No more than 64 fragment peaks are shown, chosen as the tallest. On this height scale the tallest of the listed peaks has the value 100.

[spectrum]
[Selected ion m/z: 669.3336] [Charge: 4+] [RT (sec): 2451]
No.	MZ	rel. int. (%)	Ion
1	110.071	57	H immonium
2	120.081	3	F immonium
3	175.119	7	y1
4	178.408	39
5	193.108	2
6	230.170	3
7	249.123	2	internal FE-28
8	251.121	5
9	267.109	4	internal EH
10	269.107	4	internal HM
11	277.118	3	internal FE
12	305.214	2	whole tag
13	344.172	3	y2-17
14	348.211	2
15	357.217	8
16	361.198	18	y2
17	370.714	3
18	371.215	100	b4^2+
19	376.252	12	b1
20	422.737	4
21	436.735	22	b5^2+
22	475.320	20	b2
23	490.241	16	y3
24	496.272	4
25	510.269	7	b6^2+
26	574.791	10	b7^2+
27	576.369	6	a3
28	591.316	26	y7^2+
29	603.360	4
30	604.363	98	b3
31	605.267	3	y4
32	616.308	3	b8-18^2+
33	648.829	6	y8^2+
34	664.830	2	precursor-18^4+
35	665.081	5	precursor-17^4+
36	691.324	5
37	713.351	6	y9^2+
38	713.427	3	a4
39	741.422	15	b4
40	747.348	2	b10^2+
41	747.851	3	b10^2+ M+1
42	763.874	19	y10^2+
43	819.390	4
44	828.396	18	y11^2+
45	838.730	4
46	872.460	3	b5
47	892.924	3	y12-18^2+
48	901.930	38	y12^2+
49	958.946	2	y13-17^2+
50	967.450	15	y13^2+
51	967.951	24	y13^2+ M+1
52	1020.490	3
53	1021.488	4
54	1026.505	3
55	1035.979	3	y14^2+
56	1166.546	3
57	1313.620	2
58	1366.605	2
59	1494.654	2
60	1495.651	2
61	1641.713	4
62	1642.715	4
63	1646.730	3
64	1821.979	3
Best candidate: [TMTpro]-AVEHMFETEDGSK[TMTpro]DEWR
Reliability: 99%
Modifications: a TMTpro tag on the N-terminus and a TMTpro tag on K13 | Precursor mass error: +2.3 ppm | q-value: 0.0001 | Source protein: Spindlin-1 (SPIN1, Q9Y657) | Protein positions: 136-152 | Taxon: Homo sapiens | Precursor neutral mass: 2673.305 Da | Order not fixed by the main ion series: G11-K13

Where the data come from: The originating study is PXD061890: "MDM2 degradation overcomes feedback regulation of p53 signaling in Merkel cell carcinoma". The sample was prepared from Homo sapiens. Proteins were proteolysed with trypsin. Instrument used: Orbitrap Fusion Lumos. Fragmentation used: HCD.